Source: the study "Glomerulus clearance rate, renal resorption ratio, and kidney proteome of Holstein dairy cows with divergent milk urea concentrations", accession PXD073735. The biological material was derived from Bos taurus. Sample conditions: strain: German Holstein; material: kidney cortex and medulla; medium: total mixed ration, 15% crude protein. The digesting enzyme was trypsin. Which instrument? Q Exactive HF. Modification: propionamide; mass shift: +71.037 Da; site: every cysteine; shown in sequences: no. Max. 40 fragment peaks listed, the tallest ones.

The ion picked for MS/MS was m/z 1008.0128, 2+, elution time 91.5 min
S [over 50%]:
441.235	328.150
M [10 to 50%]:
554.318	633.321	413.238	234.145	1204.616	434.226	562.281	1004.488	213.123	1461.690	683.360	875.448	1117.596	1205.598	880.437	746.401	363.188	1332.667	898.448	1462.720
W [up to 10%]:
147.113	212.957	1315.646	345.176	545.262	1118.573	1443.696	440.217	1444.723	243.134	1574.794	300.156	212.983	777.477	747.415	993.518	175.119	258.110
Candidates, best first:
1. (+27.99)-LADLLEQSLEELAQAESK: strong
Modifications: formylation on the N-terminus
Elemental formula: C86H143N21O34
Theoretical neutral mass: 2014.0106 Da
Precursor error: +0.2 ppm
Matched intensity: 84%
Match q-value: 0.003
Species: Bos taurus
Measured neutral mass: 2014.011 Da
Order taken from the database: L1-A2
Ion assignments:
b4 441.235
b3 328.150
b5 554.318
y6 633.321
a4 413.238
y2 234.145
y11 1204.616
y4 434.226
y5 562.281
y9 1004.488
b2 213.123
b6 683.360
y8 875.448
b8-18 880.437
y7 746.401
y3 363.188
y12 1332.667
b8 898.448
y1 147.113
y12-17 1315.646
y3-18 345.176
y5-17 545.262
y13-18 1443.696
internal-LE 243.134
y14 1574.794
a3 300.156
b9-18 993.518
internal-EQ 258.110